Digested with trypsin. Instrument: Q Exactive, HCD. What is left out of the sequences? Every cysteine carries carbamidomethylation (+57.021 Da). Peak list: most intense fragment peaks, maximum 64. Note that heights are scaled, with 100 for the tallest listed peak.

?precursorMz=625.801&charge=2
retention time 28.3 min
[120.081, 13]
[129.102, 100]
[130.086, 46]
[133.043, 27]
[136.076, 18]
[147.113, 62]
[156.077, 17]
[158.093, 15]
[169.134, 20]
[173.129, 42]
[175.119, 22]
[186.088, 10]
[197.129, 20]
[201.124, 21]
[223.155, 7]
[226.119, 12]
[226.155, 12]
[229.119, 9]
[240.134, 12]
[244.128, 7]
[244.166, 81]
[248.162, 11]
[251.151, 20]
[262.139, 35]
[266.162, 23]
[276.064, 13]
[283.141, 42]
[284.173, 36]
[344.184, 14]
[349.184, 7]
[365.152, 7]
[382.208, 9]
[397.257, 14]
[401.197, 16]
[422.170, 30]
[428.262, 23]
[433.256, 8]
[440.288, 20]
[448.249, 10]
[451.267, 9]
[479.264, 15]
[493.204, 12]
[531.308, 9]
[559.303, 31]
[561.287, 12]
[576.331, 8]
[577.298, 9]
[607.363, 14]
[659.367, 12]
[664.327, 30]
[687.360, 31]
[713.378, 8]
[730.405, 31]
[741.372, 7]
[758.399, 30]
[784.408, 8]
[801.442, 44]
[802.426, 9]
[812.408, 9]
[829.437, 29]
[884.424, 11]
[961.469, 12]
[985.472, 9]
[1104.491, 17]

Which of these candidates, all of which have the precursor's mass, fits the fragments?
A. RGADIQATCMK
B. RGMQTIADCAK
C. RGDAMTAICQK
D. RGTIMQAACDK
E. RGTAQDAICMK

RGTIMQAACDK, option D. Matched b and y ions: 2 for A, 6 for B, 2 for C, 11 for D and 2 for E.

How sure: 99%
Fragment assignments: 129.102 y1-H2O, 130.086 y1-NH3, 133.043 imm. C(cam), 147.113 y1, 244.128 y2-H2O, 262.139 y2, 344.184 b6++, 422.170 y3, 428.262 b4, 493.204 y4, 531.308 a5, 559.303 b5, 659.367 a6, 687.360 b6, 730.405 a7, 741.372 b7-NH3, 758.399 b7, 801.442 a8, 812.408 b8-NH3, 829.437 b8, 1104.491 b10